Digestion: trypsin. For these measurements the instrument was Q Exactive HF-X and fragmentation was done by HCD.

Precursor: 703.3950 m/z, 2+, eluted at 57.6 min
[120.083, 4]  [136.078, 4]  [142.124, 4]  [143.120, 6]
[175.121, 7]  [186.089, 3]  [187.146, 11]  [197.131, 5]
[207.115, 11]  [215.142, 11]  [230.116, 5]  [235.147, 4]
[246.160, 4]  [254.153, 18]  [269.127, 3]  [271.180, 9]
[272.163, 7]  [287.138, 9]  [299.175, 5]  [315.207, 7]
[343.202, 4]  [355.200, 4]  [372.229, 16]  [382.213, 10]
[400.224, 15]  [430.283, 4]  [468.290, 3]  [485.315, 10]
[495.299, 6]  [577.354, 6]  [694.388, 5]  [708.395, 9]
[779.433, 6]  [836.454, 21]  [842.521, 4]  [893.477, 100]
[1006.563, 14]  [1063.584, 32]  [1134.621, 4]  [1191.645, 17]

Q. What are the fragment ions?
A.
imm. F	120.083
y1	175.121
internal GAG	186.089
a2	187.146
b2-H2O	197.131
b2	215.142
internal TGA	230.116
y2	246.160
b3-H2O	254.153
b3	272.163
internal TGAG	287.138
internal GAGI	299.175
a4	315.207
b4	343.202
a5	372.229
b5-H2O	382.213
b5	400.224
y4	430.283
b6-H2O	495.299
y5	577.354
parent-H2O++	694.388
y6	708.395
y7	779.433
y8	836.454
y9	893.477
y10	1006.563
y11	1063.584
y12	1134.621
y13	1191.645

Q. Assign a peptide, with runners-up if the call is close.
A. LTGAGIGGAMFALAR - 0.99

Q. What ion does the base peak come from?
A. The signal at m/z 893.477 is annotated y9: the last 9 residues (GGAMFALAR), charge 1+.

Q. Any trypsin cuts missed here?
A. No site was missed.